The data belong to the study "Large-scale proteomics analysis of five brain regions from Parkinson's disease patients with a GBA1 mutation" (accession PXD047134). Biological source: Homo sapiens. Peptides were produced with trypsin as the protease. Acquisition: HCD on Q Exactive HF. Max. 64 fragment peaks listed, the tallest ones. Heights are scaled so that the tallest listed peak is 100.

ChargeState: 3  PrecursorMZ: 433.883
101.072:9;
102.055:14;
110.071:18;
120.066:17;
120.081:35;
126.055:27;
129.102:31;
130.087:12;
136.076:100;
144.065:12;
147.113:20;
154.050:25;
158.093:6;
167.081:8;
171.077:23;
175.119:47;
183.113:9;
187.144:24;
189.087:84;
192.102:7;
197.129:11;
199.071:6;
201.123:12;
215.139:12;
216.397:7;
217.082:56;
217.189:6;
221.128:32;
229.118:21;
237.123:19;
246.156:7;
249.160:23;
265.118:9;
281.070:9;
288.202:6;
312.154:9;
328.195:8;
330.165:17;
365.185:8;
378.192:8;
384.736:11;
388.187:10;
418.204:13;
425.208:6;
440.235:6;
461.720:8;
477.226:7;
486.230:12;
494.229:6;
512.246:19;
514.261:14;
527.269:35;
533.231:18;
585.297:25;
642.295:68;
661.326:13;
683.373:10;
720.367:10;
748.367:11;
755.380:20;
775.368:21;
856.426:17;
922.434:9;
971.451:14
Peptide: IYTFNKDQDR
P(correct): 0.99
PTMs: none
Molecular formula: C57H86N16O19
Matched intensity: 29%
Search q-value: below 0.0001
Protein: UBX domain-containing protein 6 (UBXN6, Q9BZV1)
Position in protein: 161-170
Taxon: Homo sapiens
Observed mass: 1298.627 Da
Order not fixed by the main ion series: I1-Y2, Q8-D9
Peak assignments:
101.072:9 "imm. Q";
102.055:14 "?";
110.071:18 "?";
120.066:17 "?";
120.081:35 "imm. F";
126.055:27 "?";
129.102:31 "?";
130.087:12 "?";
136.076:100 "imm. Y";
144.065:12 "?";
147.113:20 "?";
154.050:25 "?";
158.093:6 "y1-NH3";
167.081:8 "?";
171.077:23 "?";
175.119:47 "y1";
183.113:9 "?";
187.144:24 "?";
189.087:84 "?";
192.102:7 "?";
197.129:11 "?";
199.071:6 "?";
201.123:12 "?";
215.139:12 "?";
216.397:7 "?";
217.082:56 "?";
217.189:6 "?";
221.128:32 "?";
229.118:21 "?";
237.123:19 "?";
246.156:7 "?";
249.160:23 "a2";
265.118:9 "?";
281.070:9 "?";
288.202:6 "?";
312.154:9 "?";
328.195:8 "?";
330.165:17 "?";
365.185:8 "?";
378.192:8 "?";
384.736:11 "?";
388.187:10 "y6²⁺";
418.204:13 "y3";
425.208:6 "?";
440.235:6 "?";
461.720:8 "y7²⁺";
477.226:7 "?";
486.230:12 "internal-NKDQ";
494.229:6 "?";
512.246:19 "y8²⁺";
514.261:14 "?";
527.269:35 "?";
533.231:18 "y4";
585.297:25 "?";
642.295:68 "?";
661.326:13 "y5";
683.373:10 "?";
720.367:10 "?";
748.367:11 "?";
755.380:20 "?";
775.368:21 "y6";
856.426:17 "?";
922.434:9 "y7";
971.451:14 "?"
Likely co-fragmented peptide: SELDTIDSQHR/3 at m/z 434.21, with b2 217.082, b3 330.165, y3 440.235, y4 527.269, y5 642.295, y6 755.380, y7 856.426, y8 971.451